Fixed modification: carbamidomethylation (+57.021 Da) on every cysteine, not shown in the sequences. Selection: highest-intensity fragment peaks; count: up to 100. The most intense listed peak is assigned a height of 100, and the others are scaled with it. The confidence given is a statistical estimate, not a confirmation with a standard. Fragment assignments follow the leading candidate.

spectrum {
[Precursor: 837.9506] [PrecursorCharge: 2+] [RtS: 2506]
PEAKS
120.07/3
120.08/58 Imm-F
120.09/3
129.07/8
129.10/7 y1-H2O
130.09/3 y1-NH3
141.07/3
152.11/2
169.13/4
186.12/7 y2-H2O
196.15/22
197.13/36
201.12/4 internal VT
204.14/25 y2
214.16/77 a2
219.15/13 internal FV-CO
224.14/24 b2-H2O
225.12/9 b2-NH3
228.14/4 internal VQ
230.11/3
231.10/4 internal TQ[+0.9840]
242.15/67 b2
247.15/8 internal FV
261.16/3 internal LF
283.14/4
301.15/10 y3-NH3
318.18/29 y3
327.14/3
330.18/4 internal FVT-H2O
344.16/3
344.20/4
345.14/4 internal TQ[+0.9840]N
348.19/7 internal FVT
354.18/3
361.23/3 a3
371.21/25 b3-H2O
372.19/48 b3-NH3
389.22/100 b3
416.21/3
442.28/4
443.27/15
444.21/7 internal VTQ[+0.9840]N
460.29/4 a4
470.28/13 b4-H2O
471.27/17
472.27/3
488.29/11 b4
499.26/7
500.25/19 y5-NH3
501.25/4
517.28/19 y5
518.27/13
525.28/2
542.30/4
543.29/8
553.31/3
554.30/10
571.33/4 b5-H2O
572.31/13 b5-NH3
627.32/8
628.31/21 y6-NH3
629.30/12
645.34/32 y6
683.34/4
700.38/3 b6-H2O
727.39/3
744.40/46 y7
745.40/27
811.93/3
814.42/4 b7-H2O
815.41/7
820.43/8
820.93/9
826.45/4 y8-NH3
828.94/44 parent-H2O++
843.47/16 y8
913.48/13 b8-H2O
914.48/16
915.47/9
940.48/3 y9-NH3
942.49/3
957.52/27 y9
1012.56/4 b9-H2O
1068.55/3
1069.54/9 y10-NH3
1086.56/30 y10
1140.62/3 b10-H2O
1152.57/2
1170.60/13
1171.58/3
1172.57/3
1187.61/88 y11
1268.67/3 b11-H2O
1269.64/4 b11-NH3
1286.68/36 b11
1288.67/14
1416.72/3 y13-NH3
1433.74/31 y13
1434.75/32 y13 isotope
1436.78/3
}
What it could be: {"QLFVTQ[+0.9840]NVVQQANGK": 0.98}
Modified residues: deamidation on Q6
Elemental formula: C73H119N21O24
Calculated monoisotopic mass: 1673.8737 Da
From protein: Cell division cycle protein 20 homolog B (CDC20B, Q86Y33)
Residues: 167-181
Neutral mass: 1673.887 Da
Order taken from the database: Q1-L2, G14-K15

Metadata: Source species: Homo sapiens. Proteolysis was carried out with trypsin. Fragmentation was done with HCD.